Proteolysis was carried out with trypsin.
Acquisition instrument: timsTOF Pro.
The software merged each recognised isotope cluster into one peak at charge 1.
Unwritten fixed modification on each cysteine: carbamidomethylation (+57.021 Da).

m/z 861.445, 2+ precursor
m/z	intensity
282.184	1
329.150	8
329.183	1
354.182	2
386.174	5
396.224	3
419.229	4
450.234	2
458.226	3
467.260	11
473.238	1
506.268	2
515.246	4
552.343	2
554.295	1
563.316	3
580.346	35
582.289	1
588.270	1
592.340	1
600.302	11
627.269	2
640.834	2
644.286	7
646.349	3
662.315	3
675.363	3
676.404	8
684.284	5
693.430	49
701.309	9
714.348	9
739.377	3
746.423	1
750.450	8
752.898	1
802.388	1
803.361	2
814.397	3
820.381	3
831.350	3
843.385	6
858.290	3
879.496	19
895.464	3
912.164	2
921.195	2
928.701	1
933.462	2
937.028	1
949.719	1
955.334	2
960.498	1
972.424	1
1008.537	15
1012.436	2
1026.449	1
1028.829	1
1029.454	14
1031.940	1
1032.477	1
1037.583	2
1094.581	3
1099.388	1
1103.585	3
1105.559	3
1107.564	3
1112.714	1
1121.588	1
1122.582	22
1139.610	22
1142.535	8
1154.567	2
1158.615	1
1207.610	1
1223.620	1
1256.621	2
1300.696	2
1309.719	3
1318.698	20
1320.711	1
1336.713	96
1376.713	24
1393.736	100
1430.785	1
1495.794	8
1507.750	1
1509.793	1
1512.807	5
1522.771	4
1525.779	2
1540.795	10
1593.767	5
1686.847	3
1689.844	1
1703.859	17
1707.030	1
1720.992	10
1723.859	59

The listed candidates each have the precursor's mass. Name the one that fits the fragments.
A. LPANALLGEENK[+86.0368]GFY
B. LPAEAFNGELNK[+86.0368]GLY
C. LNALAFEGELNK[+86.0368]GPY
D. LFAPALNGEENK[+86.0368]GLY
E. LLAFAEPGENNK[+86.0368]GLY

Candidate A: LPANALLGEENK[+86.0368]GFY.

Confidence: very likely
Peak assignments: b13 = 1393.736; b12 = 1336.713; b7 = 693.430; b6 = 580.346; b13-NH3 = 1376.713; b11 = 1122.582; b12-H2O = 1318.698; b9 = 879.496; b10 = 1008.537; y8 = 1029.454; y4 = 600.302; b5 = 467.260; b14 = 1540.795; y5 = 714.348; b8 = 750.450; y9 = 1142.535; y2 = 329.150; b7-NH3 = 676.404; y6 = 843.385; a14 = 1512.807; y3 = 386.174; K[+86.0368]GF internal = 419.229; ENK[+86.0368]G internal = 515.246; b11-NH3 = 1105.559; ENK[+86.0368] internal = 458.226; b4 = 396.224; a11 = 1094.581; b6-NH3 = 563.316; y8-NH3 = 1012.436; b5-NH3 = 450.234; NK[+86.0368] internal = 329.183; y4-H2O = 582.289; b3 = 282.184; y7 = 972.424